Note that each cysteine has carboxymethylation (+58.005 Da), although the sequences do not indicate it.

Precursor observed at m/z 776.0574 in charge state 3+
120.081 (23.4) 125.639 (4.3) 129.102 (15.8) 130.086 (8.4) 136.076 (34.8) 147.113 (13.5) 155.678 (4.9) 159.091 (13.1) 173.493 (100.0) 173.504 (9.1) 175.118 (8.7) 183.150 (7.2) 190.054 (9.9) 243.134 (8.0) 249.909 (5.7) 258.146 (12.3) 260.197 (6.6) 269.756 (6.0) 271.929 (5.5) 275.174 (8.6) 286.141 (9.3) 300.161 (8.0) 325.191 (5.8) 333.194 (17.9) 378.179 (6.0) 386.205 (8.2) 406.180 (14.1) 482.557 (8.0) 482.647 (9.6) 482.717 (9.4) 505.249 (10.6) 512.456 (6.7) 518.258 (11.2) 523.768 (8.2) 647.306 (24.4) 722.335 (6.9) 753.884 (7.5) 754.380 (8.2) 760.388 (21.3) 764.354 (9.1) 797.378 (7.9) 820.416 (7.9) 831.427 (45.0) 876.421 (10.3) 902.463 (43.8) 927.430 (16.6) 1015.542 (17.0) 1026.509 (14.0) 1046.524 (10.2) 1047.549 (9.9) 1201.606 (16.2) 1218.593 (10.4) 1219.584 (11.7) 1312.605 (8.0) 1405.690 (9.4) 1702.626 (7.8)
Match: GFKDTSQYVVGELAALENEQK 0.99
Precursor mass error: +0.7 ppm
Bonds covered: 13 of 20
Protein: EH domain-binding protein 1 (EHBP1, Q8NDI1)
Protein's organism: Homo sapiens
Residues whose order the peaks leave open: G1-K3, D4-Q7, G11-E12, N18-E19
Annotation:
120.08  immonium F
129.10  y1-H2O
130.09  y1-NH3
136.08  immonium Y
147.11  y1
243.13  internal-EL
258.15  y2-NH3
275.17  y2
286.14  internal-VGE
333.19  b3
386.21  y3-H2O
518.26  y4
647.31  y5
760.39  y6
764.35  b7
831.43  y7
902.46  y8
927.43  b8
1015.54  y9
1026.51  b9
1201.61  y11

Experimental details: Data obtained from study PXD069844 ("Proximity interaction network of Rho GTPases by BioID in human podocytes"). The biological source of the sample is Homo sapiens. Conditions of this sample: material: immortalized podocytes, streptavidin pulldown; treatment: BioID bait Cdc42; genotype: wild type. Cleaved with trypsin. Run on Orbitrap Fusion.